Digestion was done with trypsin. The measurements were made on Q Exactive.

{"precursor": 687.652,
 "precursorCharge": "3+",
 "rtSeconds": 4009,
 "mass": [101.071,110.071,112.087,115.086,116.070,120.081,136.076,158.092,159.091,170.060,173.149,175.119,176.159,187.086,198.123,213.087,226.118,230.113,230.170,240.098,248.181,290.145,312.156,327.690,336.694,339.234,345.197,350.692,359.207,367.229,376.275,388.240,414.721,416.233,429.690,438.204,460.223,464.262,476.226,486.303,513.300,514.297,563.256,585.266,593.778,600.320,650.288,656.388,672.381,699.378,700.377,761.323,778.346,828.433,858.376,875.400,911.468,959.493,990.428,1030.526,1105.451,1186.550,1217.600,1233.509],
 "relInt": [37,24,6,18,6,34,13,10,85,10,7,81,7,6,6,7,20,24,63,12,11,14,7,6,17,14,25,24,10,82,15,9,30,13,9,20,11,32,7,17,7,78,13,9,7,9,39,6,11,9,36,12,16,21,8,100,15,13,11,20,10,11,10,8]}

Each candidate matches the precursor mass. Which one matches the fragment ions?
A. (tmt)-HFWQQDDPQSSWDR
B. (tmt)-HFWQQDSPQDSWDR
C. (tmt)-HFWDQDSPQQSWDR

Option A: (tmt)-HFWQQDDPQSSWDR.

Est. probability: 99%
Peaks accounted for:
101.071 → imm(Q)
110.071 → imm(H)
112.087 → imm(R-NH3)
120.081 → imm(F)
158.092 → y1-NH3+
159.091 → imm(W)
175.119 → y1+
198.123 → internal PQ-CO
213.087 → internal DP
226.118 → internal PQ
230.170 → whole tag
290.145 → y2+
339.234 → a1+
350.692 → b3++
367.229 → b1+
414.721 → b4++
429.690 → y7-NH3++
438.204 → y7++
476.226 → y3+
486.303 → a2+
514.297 → b2+
563.256 → y4+
585.266 → b7-NH3++
593.778 → b7++
650.288 → y5+
672.381 → a3+
700.377 → b3+
761.323 → y6-NH3+
778.346 → y6+
828.433 → b4+
858.376 → y7-NH3+
875.400 → y7+
990.428 → y8+
1105.451 → y9+
1186.550 → b7+
1233.509 → y10+